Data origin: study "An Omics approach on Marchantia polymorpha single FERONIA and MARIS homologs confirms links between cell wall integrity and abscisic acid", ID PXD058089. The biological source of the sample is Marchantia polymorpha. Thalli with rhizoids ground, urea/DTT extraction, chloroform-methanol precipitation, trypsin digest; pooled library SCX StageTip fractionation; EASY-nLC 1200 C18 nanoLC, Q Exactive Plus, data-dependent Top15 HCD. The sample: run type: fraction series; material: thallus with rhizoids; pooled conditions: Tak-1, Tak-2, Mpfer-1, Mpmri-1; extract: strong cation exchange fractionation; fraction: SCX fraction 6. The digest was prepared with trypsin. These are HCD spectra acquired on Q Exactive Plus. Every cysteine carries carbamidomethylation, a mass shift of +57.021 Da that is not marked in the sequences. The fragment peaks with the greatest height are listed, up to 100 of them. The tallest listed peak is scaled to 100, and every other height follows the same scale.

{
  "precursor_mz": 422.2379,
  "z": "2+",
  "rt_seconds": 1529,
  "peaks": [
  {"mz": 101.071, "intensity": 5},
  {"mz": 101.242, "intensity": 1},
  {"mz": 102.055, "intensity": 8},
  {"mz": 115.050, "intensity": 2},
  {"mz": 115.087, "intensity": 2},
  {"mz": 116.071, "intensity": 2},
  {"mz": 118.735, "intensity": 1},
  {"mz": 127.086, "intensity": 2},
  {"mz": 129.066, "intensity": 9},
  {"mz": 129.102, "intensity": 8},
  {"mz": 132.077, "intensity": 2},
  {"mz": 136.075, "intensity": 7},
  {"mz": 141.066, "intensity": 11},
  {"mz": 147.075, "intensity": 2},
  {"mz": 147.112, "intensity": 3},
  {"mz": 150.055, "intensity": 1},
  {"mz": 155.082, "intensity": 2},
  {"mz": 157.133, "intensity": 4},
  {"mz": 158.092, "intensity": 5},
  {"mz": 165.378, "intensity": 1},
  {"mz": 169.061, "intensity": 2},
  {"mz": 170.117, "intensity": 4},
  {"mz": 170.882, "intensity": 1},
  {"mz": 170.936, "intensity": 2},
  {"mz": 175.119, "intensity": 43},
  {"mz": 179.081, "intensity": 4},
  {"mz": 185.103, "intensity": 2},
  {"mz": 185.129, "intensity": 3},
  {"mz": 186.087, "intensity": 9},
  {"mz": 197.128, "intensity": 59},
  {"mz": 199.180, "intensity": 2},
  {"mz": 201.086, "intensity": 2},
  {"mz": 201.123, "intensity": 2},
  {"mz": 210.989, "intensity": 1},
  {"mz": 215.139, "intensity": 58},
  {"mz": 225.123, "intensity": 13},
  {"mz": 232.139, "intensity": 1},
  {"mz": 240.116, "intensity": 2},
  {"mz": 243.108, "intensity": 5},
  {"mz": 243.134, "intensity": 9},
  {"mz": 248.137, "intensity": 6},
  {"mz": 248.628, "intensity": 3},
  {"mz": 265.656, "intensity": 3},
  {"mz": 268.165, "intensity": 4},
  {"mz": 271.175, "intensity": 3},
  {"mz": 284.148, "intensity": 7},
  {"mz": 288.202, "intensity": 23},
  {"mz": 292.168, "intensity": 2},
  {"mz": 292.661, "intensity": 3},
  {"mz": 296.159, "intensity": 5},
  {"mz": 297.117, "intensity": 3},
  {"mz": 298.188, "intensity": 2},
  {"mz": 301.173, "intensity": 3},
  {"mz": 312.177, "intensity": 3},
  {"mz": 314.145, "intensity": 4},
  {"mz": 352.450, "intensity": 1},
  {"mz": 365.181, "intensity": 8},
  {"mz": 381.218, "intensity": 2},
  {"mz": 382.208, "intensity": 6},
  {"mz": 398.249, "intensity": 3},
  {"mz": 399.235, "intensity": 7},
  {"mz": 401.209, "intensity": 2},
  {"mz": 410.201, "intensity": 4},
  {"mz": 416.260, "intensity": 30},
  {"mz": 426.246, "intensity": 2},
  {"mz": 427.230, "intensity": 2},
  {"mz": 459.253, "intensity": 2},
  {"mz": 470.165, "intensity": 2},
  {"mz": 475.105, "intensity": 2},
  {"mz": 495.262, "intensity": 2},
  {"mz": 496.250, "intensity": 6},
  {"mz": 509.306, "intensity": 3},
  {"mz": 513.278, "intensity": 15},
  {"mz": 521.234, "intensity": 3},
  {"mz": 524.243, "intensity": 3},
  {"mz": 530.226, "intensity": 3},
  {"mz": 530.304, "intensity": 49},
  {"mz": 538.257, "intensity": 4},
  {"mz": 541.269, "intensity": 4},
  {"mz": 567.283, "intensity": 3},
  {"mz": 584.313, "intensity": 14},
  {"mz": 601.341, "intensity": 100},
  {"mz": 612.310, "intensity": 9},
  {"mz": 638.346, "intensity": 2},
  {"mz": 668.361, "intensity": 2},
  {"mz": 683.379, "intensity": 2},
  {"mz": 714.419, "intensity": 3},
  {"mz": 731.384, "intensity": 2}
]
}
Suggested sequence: ELANQIR
Estimated confidence: 0.99
Next best: nothing close
Mods: none
Calculated mass: 842.4610 Da
Precursor mass error: +0.3 ppm
Share of listed intensity explained: 64%
Bonds covered: 6 of 6
Peak labels: 175.119 y1, 288.202 y2, 416.260 y3, 530.304 y4, 265.656 y4++, 601.341 y5, 301.173 y5++, 714.419 y6, 243.134 b2, 158.092 y1-NH3, 271.175 y2-NH3, 398.249 y3-H2O, 399.235 y3-NH3, 513.278 y4-NH3, 584.313 y5-NH3, 292.661 y5-NH3++, 225.123 b2-H2O, 296.159 b3-H2O, 410.201 b4-H2O, 538.257 b5-H2O, 102.055 a1, 215.139 a2, 157.133 int. LA-CO, 185.129 int. LA, 186.087 int. AN, 243.108 int. NQ, 314.145 int. ANQ, 427.230 int. LANQ, 101.071 immonium Q